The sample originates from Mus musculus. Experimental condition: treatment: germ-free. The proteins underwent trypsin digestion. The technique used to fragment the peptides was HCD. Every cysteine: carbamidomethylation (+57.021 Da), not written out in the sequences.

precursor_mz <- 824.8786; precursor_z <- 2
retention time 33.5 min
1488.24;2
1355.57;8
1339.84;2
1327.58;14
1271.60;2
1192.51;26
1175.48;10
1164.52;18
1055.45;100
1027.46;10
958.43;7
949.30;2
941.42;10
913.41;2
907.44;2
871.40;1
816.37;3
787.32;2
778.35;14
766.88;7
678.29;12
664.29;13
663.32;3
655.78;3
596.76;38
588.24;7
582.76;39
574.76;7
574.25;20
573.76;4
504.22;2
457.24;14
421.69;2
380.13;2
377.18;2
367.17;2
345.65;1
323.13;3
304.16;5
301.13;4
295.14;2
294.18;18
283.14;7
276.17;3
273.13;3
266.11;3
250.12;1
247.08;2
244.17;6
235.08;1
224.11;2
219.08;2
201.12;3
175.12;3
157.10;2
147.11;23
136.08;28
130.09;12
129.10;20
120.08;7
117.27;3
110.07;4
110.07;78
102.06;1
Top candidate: [Gln->pyro-Glu]-QGPGPSRDYNHYFK - 0.99
PTMs: cyclisation to pyroglutamate on the N-terminus
Mass error: -0.2 ppm
Protein match: Keratin, type I cytoskeletal 19 (Krt19, P19001)
Location: 122-135
Protein's organism: Mus musculus
Precursor neutral mass: 1647.743 Da
Interpreted peaks:
1488.24;2 (unassigned)
1355.57;8 (b12)
1339.84;2 (unassigned)
1327.58;14 (a12)
1271.60;2 (unassigned)
1192.51;26 (b11)
1175.48;10 (b11-NH3)
1164.52;18 (a11)
1055.45;100 (b10)
1027.46;10 (a10)
958.43;7 (unassigned)
949.30;2 (unassigned)
941.42;10 (b9)
913.41;2 (a9)
907.44;2 (unassigned)
871.40;1 (y6)
816.37;3 (parent-NH3 2+)
787.32;2 (unassigned)
778.35;14 (b8)
766.88;7 (unassigned)
678.29;12 (b12 2+)
664.29;13 (unassigned)
663.32;3 (b7)
655.78;3 (unassigned)
596.76;38 (b11 2+)
588.24;7 (b11-NH3 2+)
582.76;39 (unassigned)
574.76;7 (unassigned)
574.25;20 (unassigned)
573.76;4 (unassigned)
504.22;2 (unassigned)
457.24;14 (y3)
421.69;2 (unassigned)
380.13;2 (unassigned)
377.18;2 (unassigned)
367.17;2 (unassigned)
345.65;1 (unassigned)
323.13;3 (b4)
304.16;5 (unassigned)
301.13;4 (int(HY))
295.14;2 (a4)
294.18;18 (y2)
283.14;7 (unassigned)
276.17;3 (y2-H2O)
273.13;3 (int(HY-CO))
266.11;3 (b3)
250.12;1 (unassigned)
247.08;2 (unassigned)
244.17;6 (unassigned)
235.08;1 (unassigned)
224.11;2 (unassigned)
219.08;2 (unassigned)
201.12;3 (unassigned)
175.12;3 (unassigned)
157.10;2 (unassigned)
147.11;23 (y1)
136.08;28 (Imm-Y)
130.09;12 (y1-NH3)
129.10;20 (y1-H2O)
120.08;7 (Imm-F)
117.27;3 (unassigned)
110.07;4 (unassigned)
110.07;78 (Imm-H)
102.06;1 (unassigned)